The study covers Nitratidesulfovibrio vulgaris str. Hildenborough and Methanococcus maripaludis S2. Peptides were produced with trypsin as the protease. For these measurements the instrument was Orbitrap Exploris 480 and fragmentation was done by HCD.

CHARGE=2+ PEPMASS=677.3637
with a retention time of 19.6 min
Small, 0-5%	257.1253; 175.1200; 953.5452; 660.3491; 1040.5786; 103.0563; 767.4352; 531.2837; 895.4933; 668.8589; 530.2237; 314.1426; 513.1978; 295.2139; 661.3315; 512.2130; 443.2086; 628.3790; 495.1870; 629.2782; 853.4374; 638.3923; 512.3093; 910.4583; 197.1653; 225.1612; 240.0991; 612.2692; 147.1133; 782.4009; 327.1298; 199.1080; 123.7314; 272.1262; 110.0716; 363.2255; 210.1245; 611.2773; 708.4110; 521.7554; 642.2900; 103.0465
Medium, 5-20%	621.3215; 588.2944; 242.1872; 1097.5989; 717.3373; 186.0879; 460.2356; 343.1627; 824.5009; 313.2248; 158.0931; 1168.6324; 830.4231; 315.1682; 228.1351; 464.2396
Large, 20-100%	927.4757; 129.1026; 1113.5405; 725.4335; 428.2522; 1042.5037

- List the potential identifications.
  NAAGSEVPGPVLSR
Conf.: 0.99
Also possible: none

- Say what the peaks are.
  a2 = 158.09, y1 = 175.12, b2 = 186.09, b3-NH3 = 240.10, b3 = 257.13, b6-H2O = 512.21, b6-NH3 = 513.20, b6 = 530.22, b7-H2O = 611.28, b7-NH3 = 612.27, y6 = 628.38, y7-NH3 = 708.41, y7 = 725.43, y8 = 824.50, y9 = 953.55, y10 = 1040.58, y11 = 1097.60, y12 = 1168.63
Further peaks fit a co-eluting peptide: LKADPLEGAPMGR/2 at m/z 677.86, with b2 = 242.19, b3 = 313.22, b4 = 428.25, y4 = 460.24, y6 = 588.29, b6 = 638.39, y7 = 717.34, b7 = 767.44, y8 = 830.42, b9 = 895.49, y9 = 927.48, y10 = 1042.50, y11 = 1113.54